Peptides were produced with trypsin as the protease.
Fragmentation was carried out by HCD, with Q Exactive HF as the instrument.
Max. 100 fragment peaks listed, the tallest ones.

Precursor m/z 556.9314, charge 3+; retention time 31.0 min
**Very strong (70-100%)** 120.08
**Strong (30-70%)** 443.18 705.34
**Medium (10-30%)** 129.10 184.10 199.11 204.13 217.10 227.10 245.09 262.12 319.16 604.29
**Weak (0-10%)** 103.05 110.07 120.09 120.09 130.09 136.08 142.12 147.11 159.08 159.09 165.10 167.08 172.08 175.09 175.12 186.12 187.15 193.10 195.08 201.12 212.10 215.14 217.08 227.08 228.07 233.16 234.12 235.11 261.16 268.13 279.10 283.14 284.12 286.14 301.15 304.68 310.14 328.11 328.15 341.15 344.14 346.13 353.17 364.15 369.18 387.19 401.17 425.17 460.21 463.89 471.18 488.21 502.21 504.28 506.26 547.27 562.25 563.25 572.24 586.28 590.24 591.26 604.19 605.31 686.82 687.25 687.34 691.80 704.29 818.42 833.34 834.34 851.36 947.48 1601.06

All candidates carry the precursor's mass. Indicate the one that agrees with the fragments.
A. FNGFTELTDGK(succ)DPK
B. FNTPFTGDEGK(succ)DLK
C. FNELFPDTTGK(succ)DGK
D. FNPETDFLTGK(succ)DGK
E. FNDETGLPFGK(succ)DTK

The answer is FNPETDFLTGK(succ)DGK, option D. Series b and y, matched ions: 2 for A, 3 for B, 8 for C, 12 for D and 2 for E.

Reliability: 0.99
Peak labels: 147.11 -> y1; 204.13 -> y2; 319.16 -> y3; 547.27 -> y4; 604.29 -> y5; 705.34 -> y6; 353.17 -> y6²⁺; 818.42 -> y7; 262.12 -> b2; 488.21 -> b4; 704.29 -> b6; 851.36 -> b7; 129.10 -> y1-H2O; 130.09 -> y1-NH3; 186.12 -> y2-H2O; 301.15 -> y3-H2O; 586.28 -> y5-H2O; 687.34 -> y6-H2O; 947.48 -> y8-H2O; 245.09 -> b2-NH3; 471.18 -> b4-NH3; 572.24 -> b5-NH3; 833.34 -> b7-H2O; 834.34 -> b7-NH3; 234.12 -> a2; 159.08 -> TG internal; 187.15 -> LT-CO internal; 199.11 -> PE-CO internal; 212.10 -> NP internal; 215.14 -> LT internal; 227.10 -> PE internal; 233.16 -> FL-CO internal; 261.16 -> FL internal; 286.14 -> GK(succ) internal; 310.14 -> PET-H2O internal; 328.15 -> PET internal; 341.15 -> NPE internal; 344.14 -> K(succ)D internal; 364.15 -> TDF internal; 369.18 -> TGK(succ)-H2O internal; 387.19 -> TGK(succ) internal; 401.17 -> GK(succ)D internal; 443.18 -> PETD internal; 502.21 -> TGK(succ)D internal; 590.24 -> PETDF internal; 120.08 -> imm F